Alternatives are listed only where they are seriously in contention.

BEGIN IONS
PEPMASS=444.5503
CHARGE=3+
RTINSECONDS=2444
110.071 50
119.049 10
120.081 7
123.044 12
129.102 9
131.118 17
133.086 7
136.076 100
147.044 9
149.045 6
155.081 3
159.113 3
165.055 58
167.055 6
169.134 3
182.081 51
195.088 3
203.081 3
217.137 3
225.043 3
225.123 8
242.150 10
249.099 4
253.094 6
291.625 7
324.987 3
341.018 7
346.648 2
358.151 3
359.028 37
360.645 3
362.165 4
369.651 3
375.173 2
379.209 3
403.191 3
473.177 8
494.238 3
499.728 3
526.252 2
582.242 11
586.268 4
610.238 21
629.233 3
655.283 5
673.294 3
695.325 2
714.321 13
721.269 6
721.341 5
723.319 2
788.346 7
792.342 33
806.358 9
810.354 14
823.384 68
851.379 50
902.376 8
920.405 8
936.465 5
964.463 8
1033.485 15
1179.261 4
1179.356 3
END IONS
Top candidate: LQHDYGHLSVY
Confidence: very high, 99%
Could also be: nothing close
Modified residues: none | Formula: C61H86N16O18 | Theoretical neutral mass: 1330.6306 Da | Matched intensity: 50% | Bond coverage: 8 of 10 | Observed mass: 1330.629 Da
Fragment ions: 110.071 -> imm(H) | 136.076 -> imm(Y) | 182.081 -> y1+ | 225.123 -> b2-NH3+ | 242.150 -> b2+ | 358.151 -> int YGH | 379.209 -> b3+ | 473.177 -> int HDYG | 494.238 -> b4+ | 526.252 -> b9++ | 714.321 -> b6+ | 823.384 -> a7+ | 851.379 -> b7+ | 936.465 -> a8+ | 964.463 -> b8+ | 1033.485 -> b9-H2O+

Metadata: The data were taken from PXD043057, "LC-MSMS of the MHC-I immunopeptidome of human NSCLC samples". Species of origin: Homo sapiens. Conditions of this sample: material: lung tumor tissue; clinical group: non-small cell lung carcinoma; extract: MHC class I immunoprecipitation (W6/32), eluted peptides. Sample preparation did not include digestion with a protease. Measurements were performed with orbitrap as the instrument.